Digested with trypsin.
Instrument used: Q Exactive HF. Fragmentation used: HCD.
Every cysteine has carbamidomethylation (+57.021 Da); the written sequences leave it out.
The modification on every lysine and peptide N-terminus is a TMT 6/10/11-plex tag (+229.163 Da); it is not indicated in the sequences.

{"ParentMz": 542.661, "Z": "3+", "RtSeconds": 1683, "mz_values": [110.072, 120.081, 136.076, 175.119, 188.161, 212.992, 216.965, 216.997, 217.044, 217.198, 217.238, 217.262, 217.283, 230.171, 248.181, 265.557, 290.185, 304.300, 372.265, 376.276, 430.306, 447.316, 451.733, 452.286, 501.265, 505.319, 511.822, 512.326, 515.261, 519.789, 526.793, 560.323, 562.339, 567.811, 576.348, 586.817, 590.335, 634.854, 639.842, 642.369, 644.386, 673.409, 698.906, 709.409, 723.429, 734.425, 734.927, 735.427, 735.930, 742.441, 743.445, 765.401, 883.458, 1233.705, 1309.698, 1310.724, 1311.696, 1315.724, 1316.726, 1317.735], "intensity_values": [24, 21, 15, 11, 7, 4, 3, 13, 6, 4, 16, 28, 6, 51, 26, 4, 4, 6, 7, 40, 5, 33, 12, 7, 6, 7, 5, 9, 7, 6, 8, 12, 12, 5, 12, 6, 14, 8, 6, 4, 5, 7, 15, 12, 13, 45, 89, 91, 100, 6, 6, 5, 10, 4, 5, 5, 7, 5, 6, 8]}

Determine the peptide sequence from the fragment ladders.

The precursor, m/z 542.661 with charge state 3+, has neutral mass 1624.961 Da.

From the C-terminus, the y series, with water plus one proton (19.018) as its origin:
y1 376.276: +357.258 = K(+229.16)
y2 447.316: +71.040 = A
y3 576.348: +129.032 = E
y4 723.429: +147.081 = F
y5 883.458: +160.029 = C(+57.02)
Subtract the last y ion from the whole peptide (MH+): 742.51 = tentatively K(+229.16) + R, after taking off the terminal +229.16, order unknown

Together the steps give (742.51 Da)CFEAK, with each open stretch written as its mass.

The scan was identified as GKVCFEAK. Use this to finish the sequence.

(+229.16)-GK(+229.16)V weighs 742.511, for the gap of 742.51.
Whole peptide: calculated 1624.958 Da, measured 1624.961.

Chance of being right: 0.99
Fragment assignments:
230.171  cleaved tag
376.276  y1
447.316  y2
120.081  immonium F
590.335  b6^2+
723.429  y4
576.348  y3
883.458  y5
372.265  b3^2+
452.286  b4^2+